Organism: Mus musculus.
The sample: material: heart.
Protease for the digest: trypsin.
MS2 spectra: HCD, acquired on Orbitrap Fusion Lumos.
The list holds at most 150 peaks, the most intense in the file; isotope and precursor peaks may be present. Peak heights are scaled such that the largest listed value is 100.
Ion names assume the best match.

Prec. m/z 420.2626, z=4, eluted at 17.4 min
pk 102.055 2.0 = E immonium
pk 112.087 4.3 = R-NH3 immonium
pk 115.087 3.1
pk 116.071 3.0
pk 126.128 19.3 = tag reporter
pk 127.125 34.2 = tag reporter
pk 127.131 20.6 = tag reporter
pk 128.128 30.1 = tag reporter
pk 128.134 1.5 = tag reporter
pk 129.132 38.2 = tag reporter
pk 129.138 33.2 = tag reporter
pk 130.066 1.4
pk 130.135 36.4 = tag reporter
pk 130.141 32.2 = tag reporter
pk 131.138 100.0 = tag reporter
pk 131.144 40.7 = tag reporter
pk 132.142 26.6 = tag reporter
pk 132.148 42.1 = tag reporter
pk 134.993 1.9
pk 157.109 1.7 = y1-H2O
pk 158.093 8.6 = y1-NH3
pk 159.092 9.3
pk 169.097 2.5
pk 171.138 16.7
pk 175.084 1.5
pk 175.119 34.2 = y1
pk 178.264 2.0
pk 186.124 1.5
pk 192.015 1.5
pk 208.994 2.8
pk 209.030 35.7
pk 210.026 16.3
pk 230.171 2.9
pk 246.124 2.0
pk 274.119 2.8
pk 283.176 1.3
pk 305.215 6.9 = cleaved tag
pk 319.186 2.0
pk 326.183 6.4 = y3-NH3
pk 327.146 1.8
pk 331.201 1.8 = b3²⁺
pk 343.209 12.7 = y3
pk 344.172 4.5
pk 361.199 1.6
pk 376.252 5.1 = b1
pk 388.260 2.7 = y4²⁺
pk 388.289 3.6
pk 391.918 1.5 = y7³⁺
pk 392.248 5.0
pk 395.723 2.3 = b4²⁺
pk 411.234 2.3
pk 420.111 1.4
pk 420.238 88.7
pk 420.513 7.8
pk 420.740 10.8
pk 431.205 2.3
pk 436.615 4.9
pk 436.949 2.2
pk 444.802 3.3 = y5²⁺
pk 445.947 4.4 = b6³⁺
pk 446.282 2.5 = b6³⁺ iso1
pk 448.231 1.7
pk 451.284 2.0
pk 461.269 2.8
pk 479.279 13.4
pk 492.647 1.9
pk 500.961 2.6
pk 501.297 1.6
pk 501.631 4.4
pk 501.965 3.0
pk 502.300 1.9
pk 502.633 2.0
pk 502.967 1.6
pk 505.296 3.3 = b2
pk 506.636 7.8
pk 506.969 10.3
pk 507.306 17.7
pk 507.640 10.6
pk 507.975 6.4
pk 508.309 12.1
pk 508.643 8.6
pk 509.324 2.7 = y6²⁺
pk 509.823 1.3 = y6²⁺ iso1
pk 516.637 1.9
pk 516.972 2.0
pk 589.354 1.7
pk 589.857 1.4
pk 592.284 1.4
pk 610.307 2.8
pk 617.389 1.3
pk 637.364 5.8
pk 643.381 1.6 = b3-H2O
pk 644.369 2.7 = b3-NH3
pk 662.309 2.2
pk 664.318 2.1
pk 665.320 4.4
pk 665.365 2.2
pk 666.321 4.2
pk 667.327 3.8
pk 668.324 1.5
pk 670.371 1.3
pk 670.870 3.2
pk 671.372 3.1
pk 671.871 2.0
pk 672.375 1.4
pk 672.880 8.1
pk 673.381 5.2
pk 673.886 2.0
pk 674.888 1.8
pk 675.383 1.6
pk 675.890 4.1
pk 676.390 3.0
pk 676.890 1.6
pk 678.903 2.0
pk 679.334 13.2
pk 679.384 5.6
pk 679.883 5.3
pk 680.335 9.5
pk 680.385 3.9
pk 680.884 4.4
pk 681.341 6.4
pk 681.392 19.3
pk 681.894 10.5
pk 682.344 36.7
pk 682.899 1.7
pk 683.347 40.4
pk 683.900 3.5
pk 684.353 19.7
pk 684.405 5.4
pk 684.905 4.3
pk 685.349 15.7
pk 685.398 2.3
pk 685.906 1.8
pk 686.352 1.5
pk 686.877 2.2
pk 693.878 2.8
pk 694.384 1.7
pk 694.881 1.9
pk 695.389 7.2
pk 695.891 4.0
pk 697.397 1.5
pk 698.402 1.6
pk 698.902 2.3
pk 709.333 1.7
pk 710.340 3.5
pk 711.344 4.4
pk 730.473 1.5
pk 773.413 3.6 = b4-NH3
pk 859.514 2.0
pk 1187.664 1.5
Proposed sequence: (+304.21)-AERELK(+304.21)PAR (prob. 99%)
Modified residues: a TMTpro tag on the N-terminus and a TMTpro tag on K6
Molecular formula: C61[13C]14H130N18[15N]4O20
Bonds covered: 7 of 8
Source protein: ATP synthase F(1) complex subunit gamma, mitochondrial (Atp5f1c, Q91VR2)
Species: Mus musculus
Measured neutral mass: 1677.021 Da
Order taken from the database: P7-A8